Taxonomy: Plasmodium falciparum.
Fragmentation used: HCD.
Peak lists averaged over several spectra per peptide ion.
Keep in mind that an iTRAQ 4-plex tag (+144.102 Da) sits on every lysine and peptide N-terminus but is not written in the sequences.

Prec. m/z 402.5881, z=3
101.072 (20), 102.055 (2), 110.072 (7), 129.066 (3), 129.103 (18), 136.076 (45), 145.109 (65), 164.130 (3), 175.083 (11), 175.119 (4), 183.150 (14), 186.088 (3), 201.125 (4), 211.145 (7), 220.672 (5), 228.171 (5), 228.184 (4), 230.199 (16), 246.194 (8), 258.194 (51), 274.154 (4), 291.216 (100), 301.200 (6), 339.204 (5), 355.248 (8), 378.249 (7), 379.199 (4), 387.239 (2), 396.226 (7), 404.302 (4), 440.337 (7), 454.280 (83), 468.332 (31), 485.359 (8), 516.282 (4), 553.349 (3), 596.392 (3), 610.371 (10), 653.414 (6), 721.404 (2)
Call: IPLQGVYK
Confidence in the match: very strong
Chemical formula: C52[13C]6H96N12[15N]2O13
Share of listed intensity explained: 81%
Bond coverage: 7 of 7
Residues whose order the peaks leave open: none
Ions assigned: {"immonium Q": 101.07, "immonium Y": 136.08, "intact tag": 145.11, "PL-CO internal": 183.15, "QG internal": 186.09, "PL internal": 211.15, "a1": 230.20, "b1": 258.19, "y1": 291.22, "PLQ internal": 339.20, "b2": 355.25, "PLQG internal": 396.23, "a3": 440.34, "y2": 454.28, "b3": 468.33, "y3": 553.35, "b4": 596.39, "y4": 610.37, "b5": 653.41, "y5-NH3": 721.40}